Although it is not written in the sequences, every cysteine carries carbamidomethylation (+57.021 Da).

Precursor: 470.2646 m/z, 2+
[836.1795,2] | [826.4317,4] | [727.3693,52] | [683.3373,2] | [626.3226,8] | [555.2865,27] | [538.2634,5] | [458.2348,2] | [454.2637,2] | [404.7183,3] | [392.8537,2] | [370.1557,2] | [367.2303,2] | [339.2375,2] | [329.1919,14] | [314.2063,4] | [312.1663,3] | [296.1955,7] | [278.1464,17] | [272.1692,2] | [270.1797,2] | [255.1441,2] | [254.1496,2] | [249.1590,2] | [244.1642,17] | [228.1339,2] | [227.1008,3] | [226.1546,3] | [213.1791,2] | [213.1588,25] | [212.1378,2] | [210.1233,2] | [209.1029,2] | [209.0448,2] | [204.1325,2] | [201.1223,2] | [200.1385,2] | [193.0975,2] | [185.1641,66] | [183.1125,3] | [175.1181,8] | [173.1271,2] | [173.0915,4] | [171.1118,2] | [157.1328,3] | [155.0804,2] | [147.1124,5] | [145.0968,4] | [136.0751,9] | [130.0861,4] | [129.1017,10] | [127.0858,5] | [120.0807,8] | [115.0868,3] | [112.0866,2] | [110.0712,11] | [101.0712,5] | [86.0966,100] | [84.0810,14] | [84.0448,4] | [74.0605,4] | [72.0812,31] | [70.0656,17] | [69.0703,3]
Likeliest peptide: IVTAPEGPR - secure
Mods: none
Elemental formula: C41H70N12O13
Calculated mass: 938.5185 Da
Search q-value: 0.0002
Species: Nitrospira moscoviensis
Precursor neutral mass: 938.515 Da
Order not fixed by the main ion series: none
Marked peaks: 86.0966 (immonium L/I), 185.1641 (a2), 727.3693 (y7), 72.0812 (immonium V), 555.2865 (y5), 213.1588 (b2), 70.0656 (immonium P), 278.1464 (y5^2), 329.1919 (y3), 175.1181 (y1), 626.3226 (y6), 296.1955 (b3-18), 127.0858 (internal GP-28), 538.2634 (y5-17), 173.0915 (internal TA), 74.0605 (immonium T), 826.4317 (y8), 314.2063 (b3), 84.0448 (immonium E-18), 145.0968 (internal TA-28), 312.1663 (y3-17), 227.1008 (internal PE), 404.7183 (y8-18^2), 183.1125 (internal VT-18), 201.1223 (internal VT), 112.0866 (immonium R-17), 173.1271 (internal VT-28), 367.2303 (b4-18), 155.0804 (internal GP), 255.1441 (y2-17), 458.2348 (y4), 272.1692 (y2)

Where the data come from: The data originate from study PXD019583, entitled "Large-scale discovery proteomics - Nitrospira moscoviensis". Sampled organism(s): Nitrospira moscoviensis. Soluble proteins: bead/sonication lysis, TCA precipitation, urea, DTT/IAM, trypsin, high pH RP fractionation (8 fractions). Membranes: French press, ultracentrifugation, DDM solubilisation, LysC/trypsin/chymotrypsin digests, Oasis HLB. Nano-LC DDA on Q Exactive Plus, duplicate injections. Experimental condition: run type: fraction series; strain: M-1; genome: NZ_CP011801.1; material: cells; medium: NOB mineral salts medium with nitrite; setting: membrane bioreactor, steady state; extract: soluble protein fraction, high pH reversed-phase fractionated; fraction: high pH fraction 3. Cleaved with trypsin.